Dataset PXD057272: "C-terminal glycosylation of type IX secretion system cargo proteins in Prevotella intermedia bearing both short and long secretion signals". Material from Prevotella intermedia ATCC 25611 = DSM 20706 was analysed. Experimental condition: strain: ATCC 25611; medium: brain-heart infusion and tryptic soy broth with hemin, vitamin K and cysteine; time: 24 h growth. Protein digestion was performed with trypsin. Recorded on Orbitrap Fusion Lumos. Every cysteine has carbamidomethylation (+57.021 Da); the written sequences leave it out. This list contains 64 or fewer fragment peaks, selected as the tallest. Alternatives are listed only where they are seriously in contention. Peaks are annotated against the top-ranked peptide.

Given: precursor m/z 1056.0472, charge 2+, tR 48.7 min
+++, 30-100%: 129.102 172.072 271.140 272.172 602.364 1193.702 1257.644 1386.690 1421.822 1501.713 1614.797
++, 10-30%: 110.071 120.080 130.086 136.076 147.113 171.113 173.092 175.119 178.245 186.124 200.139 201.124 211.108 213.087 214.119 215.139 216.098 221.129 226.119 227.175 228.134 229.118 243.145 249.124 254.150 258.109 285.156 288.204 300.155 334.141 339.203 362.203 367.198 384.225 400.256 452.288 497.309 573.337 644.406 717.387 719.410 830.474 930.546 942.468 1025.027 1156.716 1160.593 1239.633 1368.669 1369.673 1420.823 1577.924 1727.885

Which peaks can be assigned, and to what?
175.12: y1, 288.20: y2, 602.36: y5, 717.39: y6, 830.47: y7, 1160.59: y10, 1257.64: y11, 1386.69: y12, 1501.71: y13, 1614.80: y14, 1727.89: y15, 172.07: b2, 271.14: b3, 384.23: b4, 497.31: b5, 1239.63: y11-H2O, 1368.67: y12-H2O, 1369.67: y12-NH3, 367.20: b4-NH3, 243.15: a3, 186.12: internal NV-CO, 201.12: internal LD-CO, 214.12: internal NV, 215.14: internal TL, 216.10: internal TN, 227.18: internal LL, 229.12: internal LD

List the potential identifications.
GNVLLLDEPTNDIDVNTLR
Reliability: 99%
Next best: none close

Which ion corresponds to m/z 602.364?
m/z 602.364 is due to y5, that is, the last 5 residues (VNTLR), charge 1+.

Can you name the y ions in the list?
y1, y2, y5, y6, y7, y10, y11, y12, y13, y14 and y15.